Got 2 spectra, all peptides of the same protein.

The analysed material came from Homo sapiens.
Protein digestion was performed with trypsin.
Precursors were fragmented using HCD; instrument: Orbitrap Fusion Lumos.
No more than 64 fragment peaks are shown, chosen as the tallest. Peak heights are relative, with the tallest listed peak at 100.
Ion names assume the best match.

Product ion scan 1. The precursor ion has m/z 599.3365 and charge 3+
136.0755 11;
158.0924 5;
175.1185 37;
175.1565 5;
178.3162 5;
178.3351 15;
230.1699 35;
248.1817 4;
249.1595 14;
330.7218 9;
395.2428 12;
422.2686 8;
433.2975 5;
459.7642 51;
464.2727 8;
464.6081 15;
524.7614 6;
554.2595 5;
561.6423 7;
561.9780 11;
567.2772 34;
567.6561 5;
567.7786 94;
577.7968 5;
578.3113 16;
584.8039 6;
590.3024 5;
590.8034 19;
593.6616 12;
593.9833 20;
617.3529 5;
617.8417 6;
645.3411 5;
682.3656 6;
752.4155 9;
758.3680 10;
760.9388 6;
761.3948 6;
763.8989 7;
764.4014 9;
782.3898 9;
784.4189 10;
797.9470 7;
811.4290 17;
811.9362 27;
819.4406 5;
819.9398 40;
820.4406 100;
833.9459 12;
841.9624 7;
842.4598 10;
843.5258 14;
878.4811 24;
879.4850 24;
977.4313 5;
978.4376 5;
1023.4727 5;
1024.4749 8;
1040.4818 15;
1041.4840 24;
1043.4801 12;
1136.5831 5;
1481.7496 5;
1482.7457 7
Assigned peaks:
ion	m/z
y1	175.12
y3++	330.72
y4++	395.24
y5++	459.76
y7+++	464.27
y9++	841.96
y9+++	561.64
b5	878.48
y1-NH3	158.09
a2	249.16
p-NH3+++	593.66
immonium Y	136.08
tag ion	230.17
y9+++ M+1	561.98
y9++ M+1	842.46
b5 M+1	879.49
Proposed sequence: IYEK[TMT6plex]DEEK[TMT6plex]QR
Reliability: 98%

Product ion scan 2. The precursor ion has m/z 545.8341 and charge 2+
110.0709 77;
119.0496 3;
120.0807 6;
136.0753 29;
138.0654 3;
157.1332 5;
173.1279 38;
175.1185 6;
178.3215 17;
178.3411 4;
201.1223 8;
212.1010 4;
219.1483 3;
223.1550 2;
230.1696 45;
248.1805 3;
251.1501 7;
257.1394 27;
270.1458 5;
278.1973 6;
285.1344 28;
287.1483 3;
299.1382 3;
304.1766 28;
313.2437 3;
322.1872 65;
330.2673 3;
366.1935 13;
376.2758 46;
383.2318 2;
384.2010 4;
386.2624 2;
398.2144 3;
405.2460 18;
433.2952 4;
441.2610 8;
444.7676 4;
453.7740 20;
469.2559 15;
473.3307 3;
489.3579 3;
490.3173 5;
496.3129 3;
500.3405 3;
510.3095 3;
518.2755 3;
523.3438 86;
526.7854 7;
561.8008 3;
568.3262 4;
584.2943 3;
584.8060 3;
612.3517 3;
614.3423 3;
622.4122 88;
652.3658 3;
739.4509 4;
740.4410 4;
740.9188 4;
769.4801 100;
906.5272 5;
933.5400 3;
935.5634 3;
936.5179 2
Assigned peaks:
ion	m/z
y1	376.28
y2	523.34
y3	622.41
y4	769.48
y5++	453.77
b3	322.19
b4	469.26
b5	568.33
b3-H2O	304.18
a2	157.13
a4	441.26
int LH-CO	223.16
int LH	251.15
int HF-CO	257.14
int HF	285.13
int HFV	384.20
immonium H	110.07
immonium F	120.08
tag ion	230.17
Proposed sequence: ALHFVFK[TMT6plex]
Reliability: 99%

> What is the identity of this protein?
Glyoxalase domain-containing protein 4 (GLOD4, Q9HC38).

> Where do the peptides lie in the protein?
ALHFVFK (6-12), IYEKDEEKQR (178-187).

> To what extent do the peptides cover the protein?
5% of the sequence (17 out of 313 residues).